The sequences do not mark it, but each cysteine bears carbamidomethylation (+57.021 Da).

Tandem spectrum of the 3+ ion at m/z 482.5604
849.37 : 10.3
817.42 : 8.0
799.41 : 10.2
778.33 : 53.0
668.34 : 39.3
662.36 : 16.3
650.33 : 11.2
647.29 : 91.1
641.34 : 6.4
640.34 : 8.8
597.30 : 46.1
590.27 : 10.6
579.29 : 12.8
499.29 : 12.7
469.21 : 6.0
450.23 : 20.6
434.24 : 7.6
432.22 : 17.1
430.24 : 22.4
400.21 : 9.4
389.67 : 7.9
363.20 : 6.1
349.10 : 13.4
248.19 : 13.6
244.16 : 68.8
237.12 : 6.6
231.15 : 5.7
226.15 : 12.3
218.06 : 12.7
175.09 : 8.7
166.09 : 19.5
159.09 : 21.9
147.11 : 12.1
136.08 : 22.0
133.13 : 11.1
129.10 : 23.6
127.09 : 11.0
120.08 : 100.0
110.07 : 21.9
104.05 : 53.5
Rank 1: KAYSFAMGCWPK - 0.99
Molecular formula: C67H96N16O16S2
Theoretical neutral mass: 1444.6632 Da
Intensity explained: 81%
Protein: ERI1 exoribonuclease 3 (ERI3, O43414)
Precursor neutral mass: 1444.659 Da
Fragment ions: immonium F (120.08) | y5 (647.29) | y2 (244.16) | immonium M (104.05) | y6 (778.33) | b5 (597.30) | b6 (668.34) | y1-H2O (129.10) | y3 (430.24) | immonium Y (136.08) | immonium W (159.09) | b4 (450.23) | b4-H2O (432.22) | internal MGC (349.10) | b5-H2O (579.29) | internal GC (218.06) | y2-H2O (226.15) | y1 (147.11) | b6-H2O (650.33) | y4 (590.27) | y7 (849.37) | a6 (640.34) | y6++ (389.67) | b3 (363.20) | internal AYSF (469.21)

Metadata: Biological source: Homo sapiens. The sample was digested using trypsin. The spectra were recorded with HCD fragmentation.